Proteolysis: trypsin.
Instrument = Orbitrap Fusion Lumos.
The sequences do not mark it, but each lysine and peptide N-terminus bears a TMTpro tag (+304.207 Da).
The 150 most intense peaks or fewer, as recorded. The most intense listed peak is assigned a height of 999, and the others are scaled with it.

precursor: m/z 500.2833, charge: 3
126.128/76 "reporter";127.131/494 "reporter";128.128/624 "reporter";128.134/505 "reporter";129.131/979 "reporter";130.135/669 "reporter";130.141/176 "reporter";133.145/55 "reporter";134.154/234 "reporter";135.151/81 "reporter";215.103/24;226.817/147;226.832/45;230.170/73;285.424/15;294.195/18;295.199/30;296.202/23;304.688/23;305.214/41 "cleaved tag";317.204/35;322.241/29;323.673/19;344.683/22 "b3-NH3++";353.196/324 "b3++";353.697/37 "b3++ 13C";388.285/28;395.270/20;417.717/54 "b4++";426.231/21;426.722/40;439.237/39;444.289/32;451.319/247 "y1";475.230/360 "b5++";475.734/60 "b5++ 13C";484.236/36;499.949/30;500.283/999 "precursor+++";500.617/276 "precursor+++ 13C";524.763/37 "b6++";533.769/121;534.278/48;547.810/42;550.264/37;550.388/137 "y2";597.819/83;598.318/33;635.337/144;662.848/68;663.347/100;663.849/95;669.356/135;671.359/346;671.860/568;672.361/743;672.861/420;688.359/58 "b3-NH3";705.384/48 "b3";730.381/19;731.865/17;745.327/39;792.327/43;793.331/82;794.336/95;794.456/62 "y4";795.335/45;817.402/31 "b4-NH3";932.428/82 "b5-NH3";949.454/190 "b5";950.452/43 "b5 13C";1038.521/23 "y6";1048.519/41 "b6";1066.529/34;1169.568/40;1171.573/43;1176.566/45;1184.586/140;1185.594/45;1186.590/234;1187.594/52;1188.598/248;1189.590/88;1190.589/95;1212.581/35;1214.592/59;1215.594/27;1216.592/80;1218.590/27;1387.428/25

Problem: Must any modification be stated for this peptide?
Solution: None to report.

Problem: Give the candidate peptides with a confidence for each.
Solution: REDEDVK
Confidence: very strong

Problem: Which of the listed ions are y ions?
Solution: y1, y2, y4 and y6.

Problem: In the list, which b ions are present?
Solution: b3, b4, b5 and b6.